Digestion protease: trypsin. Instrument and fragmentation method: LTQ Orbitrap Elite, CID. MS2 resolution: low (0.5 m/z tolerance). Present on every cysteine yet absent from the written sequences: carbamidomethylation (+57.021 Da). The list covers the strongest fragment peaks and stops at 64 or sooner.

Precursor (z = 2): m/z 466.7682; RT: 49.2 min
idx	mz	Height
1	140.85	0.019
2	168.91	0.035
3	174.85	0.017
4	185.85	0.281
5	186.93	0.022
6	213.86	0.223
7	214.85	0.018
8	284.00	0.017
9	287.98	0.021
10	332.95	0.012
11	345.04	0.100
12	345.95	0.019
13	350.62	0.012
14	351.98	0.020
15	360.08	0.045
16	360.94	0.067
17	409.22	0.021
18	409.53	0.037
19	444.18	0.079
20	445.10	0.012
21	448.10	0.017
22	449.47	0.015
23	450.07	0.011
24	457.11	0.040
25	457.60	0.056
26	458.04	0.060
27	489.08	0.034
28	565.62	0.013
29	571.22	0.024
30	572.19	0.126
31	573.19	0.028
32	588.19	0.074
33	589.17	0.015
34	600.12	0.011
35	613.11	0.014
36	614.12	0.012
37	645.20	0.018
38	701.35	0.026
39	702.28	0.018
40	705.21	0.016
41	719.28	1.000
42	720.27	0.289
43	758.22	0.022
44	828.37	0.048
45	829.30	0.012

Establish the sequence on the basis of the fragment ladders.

The neutral mass is 931.522 Da for the 2+ precursor at m/z 466.7682.

Start at 19.018 (water plus a proton) and follow the y series from the C-terminus:
y2 287.98: +268.96 = possibly L/I + R
y3 345.04: +57.06 = G
y4 444.18: +99.14 = V
y5 572.19: +128.01 = K/Q
y6 719.28: +147.09 = F
MH+ minus the last y ion: 213.25 = possibly G + R, or N + V

b ladder from the N-terminus, baseline proton = 1.007:
b2 213.86: +212.85 = possibly G + R, or N + V
b3 360.94: +147.08 = F
b4 489.08: +128.14 = K/Q
b5 588.19: +99.11 = V
b6 645.20: +57.01 = G
b7 758.22: +113.02 = L/I
(MH+ - H2O) less the final b ion: 156.30 = R

These steps get as far as <gap 212.85>F(K/Q)VGLR, leaving the gaps open. L = Leu or Ile.

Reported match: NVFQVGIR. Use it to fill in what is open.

NV accounts for the 212.85 gap (calc. 213.111).
Whole peptide: calculated 931.524 Da, measured 931.522.

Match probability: 0.99
Peak labels: [(185.85, "a2+"), (213.86, "b2+"), (287.98, "y2+"), (345.04, "y3+"), (360.08, "y6++"), (360.94, "b3+"), (409.53, "y7++"), (444.18, "y4+"), (445.10, "y4+ isotope"), (457.60, "p-H2O++"), (489.08, "b4+"), (571.22, "b5-NH3+"), (572.19, "y5+"), (573.19, "y5+ isotope"), (588.19, "b5+"), (589.17, "b5+ isotope"), (645.20, "b6+"), (719.28, "y6+"), (720.27, "y6+ isotope"), (758.22, "b7+")]